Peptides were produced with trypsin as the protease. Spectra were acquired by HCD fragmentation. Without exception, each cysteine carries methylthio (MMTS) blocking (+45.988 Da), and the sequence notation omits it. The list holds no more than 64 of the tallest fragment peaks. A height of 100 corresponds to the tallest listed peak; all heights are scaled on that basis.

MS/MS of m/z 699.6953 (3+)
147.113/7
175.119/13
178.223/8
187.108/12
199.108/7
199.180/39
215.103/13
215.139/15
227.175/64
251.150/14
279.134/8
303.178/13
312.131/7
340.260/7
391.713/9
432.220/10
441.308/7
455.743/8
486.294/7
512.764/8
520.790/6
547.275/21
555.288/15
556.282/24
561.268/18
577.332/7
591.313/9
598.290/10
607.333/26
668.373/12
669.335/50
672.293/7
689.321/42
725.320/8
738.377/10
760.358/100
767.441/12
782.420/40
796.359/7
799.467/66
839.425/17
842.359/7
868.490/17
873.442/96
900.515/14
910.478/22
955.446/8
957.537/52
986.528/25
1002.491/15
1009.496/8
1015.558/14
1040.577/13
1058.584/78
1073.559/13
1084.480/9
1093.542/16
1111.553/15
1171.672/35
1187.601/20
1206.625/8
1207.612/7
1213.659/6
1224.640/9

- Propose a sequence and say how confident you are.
  1. IHAEFALQNSLLAQEEQR	0.99

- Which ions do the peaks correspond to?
  - y1, 175.119
- y2, 303.178
- y3, 432.220
- y4, 561.268
- y5, 689.321
- y6, 760.358
- y7, 873.442
- y8, 986.528
- y9, 1073.559
- y10, 1187.601
- b2, 251.150
- b6, 669.335
- b7, 782.420
- b7^2, 391.713
- b8, 910.478
- b8^2, 455.743
- b9^2, 512.764
- b10, 1111.553
- b10^2, 556.282
- b11, 1224.640
- y5-NH3, 672.293
- b10-H2O, 1093.542
- b10-H2O^2, 547.275
- b11-H2O, 1206.625
- b11-NH3, 1207.612
- int LL-CO, 199.180
- int LL, 227.175
Likely interfering peptide: SVPTFTVIPEGPR [z=2] - b2 187.108, y5 555.288, y6 668.373, y7 767.441, y8 868.490, y9 1015.558, y11 1213.659